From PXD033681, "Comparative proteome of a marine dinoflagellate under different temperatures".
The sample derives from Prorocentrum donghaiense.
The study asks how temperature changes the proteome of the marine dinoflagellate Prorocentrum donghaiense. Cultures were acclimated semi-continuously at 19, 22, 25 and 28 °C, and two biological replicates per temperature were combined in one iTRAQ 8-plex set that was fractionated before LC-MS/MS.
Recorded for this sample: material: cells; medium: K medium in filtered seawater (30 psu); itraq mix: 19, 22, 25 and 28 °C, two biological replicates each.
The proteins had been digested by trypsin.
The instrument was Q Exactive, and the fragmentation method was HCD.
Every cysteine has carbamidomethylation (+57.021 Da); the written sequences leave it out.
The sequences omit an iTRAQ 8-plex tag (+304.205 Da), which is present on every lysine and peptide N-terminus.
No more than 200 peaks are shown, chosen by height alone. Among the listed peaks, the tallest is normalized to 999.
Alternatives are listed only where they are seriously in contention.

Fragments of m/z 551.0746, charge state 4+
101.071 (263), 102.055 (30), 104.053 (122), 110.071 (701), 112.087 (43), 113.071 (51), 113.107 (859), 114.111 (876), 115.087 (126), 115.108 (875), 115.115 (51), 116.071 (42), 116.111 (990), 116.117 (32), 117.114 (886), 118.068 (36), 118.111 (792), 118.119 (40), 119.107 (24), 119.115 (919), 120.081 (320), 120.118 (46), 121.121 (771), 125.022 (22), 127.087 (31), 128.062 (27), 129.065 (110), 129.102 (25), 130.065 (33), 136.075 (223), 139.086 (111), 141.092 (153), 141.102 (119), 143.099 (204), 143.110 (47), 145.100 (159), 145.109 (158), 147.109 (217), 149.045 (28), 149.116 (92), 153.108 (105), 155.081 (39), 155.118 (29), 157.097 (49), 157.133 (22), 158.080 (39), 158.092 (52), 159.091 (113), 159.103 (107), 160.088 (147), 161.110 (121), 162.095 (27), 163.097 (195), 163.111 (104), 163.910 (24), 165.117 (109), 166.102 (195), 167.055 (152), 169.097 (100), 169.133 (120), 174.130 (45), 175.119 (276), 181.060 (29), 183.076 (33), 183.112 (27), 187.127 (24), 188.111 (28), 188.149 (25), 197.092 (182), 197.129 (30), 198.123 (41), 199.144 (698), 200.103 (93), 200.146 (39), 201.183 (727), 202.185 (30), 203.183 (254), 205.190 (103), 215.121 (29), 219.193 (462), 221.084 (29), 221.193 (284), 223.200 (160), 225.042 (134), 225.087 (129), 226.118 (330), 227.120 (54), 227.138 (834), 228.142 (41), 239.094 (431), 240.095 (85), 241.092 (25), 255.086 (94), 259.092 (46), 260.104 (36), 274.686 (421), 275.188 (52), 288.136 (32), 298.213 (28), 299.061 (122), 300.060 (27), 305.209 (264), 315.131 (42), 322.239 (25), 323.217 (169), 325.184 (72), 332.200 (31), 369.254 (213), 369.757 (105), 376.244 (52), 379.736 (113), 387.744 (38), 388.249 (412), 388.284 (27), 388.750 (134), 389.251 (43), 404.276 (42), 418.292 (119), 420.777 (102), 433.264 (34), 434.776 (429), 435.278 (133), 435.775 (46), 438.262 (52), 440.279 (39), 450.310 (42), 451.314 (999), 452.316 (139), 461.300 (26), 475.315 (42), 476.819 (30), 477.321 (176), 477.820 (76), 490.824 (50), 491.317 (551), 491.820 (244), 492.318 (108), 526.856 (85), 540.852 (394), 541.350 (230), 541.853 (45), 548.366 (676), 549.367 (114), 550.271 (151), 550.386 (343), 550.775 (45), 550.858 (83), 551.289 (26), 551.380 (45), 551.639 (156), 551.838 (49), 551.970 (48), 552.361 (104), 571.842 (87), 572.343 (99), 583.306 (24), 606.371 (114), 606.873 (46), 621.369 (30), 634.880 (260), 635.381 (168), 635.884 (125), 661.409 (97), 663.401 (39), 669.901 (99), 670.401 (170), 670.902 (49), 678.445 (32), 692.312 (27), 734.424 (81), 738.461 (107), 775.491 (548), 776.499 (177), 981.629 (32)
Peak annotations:
451.314 y_1 +K
548.366 y_2 +P
274.686 y_2^2
332.200 y_3^2 +D
734.424 y_4 +A
369.254 b_1^2 +K
434.776 b_2^2 +M
981.629 b_3 +I
491.317 b_3^2
540.852 b_4^2 +V
606.371 b_5^2 +M
634.880 b_6^2 +G
670.401 b_7^2 +A
260.104 internal-MGA
288.136 internal-VMG
101.071 imm. Q
104.053 imm. M
305.209 cleaved tag
113.107 reporter ion
114.111 reporter ion
115.108 reporter ion
115.115 reporter ion
116.111 reporter ion
116.117 reporter ion
117.114 reporter ion
118.111 reporter ion
118.119 reporter ion
119.107 reporter ion
119.115 reporter ion
120.118 reporter ion
121.121 reporter ion
275.188 y_2^2 iso1
369.757 b_1^2 iso1
435.278 b_2^2 iso1
435.775 b_2^2 iso2
452.316 y_1 iso1
491.820 b_3^2 iso1
492.318 b_3^2 iso2
541.350 b_4^2 iso1
541.853 b_4^2 iso2
549.367 y_2 iso1
606.873 b_5^2 iso1
635.381 b_6^2 iso1
635.884 b_6^2 iso2
670.902 b_7^2 iso1
Leading candidate: KMIVMGAQADPK
ID confidence: secure, 99%
Intensity explained: 47%; Bond coverage: 11 of 11; Protein: Peridinin-chlorophyll a-binding protein (PCP, A0A2U8YM09); Protein positions: 99-110; Order taken from the database: none